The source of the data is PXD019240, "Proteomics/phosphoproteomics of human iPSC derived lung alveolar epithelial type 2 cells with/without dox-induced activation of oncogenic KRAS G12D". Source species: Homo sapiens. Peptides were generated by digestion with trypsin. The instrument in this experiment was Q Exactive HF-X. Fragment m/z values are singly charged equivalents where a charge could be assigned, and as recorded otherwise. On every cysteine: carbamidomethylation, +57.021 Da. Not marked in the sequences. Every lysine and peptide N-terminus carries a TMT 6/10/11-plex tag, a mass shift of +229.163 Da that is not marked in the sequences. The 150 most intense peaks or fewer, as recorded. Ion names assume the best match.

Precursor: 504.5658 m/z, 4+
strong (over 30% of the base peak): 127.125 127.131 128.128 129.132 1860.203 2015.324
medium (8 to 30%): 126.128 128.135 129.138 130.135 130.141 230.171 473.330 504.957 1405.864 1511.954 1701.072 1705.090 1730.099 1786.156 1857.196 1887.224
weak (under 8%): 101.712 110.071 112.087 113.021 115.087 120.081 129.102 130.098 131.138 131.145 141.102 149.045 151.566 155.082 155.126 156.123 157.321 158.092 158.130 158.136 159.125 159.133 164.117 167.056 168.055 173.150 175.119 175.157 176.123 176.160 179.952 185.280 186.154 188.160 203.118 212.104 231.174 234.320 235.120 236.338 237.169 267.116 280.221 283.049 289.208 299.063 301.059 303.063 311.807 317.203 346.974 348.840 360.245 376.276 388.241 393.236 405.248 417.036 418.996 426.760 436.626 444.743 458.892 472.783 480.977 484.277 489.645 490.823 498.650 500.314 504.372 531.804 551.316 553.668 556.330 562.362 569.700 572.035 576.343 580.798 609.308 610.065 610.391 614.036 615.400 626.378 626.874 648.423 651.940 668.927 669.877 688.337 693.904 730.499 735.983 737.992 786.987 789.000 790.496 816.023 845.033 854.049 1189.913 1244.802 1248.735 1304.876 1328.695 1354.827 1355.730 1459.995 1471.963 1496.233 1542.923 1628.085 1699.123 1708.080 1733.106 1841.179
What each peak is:
376.276  y1
473.330  y2
237.169  y2 2+
610.391  y3
388.241  b2
1405.864  b7
1542.923  b8
360.245  a2
500.314  p-NH3 4+
110.071  H immonium
230.171  whole tag
126.128  reporter
127.125  reporter
127.131  reporter
128.128  reporter
128.135  reporter
129.132  reporter
129.138  reporter
130.135  reporter
130.141  reporter
131.138  reporter
131.145  reporter
231.174  whole tag isotope
Likeliest peptide: ASKKSTDHPK
Match confidence: 0.90
Not ruled out: none found
Mods: only the fixed ones
Formula: C78[13C]16H159N19[15N]4O24
Cleavages seen: 4 of 9
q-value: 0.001
Species: Homo sapiens
Observed mass: 2014.234 Da
Order not shown by the fragments: A1-S2, K3-D7